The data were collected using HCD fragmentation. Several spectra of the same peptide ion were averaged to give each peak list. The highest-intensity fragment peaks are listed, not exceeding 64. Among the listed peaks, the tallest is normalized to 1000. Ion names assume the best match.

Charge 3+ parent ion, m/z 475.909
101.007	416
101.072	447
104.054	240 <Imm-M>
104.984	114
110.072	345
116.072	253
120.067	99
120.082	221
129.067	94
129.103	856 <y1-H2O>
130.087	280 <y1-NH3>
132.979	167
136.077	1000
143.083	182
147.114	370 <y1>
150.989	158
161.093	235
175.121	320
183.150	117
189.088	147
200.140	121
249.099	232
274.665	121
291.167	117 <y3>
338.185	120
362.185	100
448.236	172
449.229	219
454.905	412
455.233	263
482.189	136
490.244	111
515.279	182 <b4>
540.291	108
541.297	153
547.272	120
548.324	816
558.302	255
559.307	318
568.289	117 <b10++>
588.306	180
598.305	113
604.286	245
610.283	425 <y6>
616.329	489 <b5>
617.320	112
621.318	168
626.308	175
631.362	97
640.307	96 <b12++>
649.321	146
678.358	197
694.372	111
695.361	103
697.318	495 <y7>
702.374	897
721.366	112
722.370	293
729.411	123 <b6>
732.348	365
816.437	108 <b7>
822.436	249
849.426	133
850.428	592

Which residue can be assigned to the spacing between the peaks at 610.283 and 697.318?
Between the peaks lies a gap of 87.035, matching serine (S), for which the residue mass is 87.032.

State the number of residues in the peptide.
It has 13 residues.

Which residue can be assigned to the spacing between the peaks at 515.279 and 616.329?
The step is 101.050; threonine (T) has residue mass 101.048 and matches it.

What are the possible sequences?
MRLNTLSPAEGSK plus a sodium ion in place of a proton (+21.982 Da), site not determined (prob. 0.99)

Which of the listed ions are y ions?
y1, y3, y6 and y7.

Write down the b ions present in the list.
b4, b5, b6, b7, b10 and b12.

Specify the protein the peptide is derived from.
Large ribosomal subunit protein uL15 (rplO, P02413), residues 1 to 13.